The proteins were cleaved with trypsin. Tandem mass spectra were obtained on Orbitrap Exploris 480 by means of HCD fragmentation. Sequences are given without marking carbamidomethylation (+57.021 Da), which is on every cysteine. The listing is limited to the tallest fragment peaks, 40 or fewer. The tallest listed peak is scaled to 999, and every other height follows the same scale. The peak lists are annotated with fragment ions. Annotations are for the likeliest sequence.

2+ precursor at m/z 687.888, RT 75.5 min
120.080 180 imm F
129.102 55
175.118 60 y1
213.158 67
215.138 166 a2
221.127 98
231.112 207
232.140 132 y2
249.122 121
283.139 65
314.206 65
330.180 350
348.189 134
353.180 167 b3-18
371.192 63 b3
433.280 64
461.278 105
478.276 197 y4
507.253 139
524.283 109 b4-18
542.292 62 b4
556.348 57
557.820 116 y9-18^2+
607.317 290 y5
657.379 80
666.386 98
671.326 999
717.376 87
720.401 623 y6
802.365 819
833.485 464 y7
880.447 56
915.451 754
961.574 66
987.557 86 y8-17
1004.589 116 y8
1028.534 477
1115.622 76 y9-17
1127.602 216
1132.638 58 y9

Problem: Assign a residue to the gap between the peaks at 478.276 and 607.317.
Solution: Observed difference: 129.041. Matching residue: glutamate (E). Residue mass: 129.043.

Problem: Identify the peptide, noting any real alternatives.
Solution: EIQK[Carbamyl]ILEFVGR
Reliability: 90%
Next best: none in contention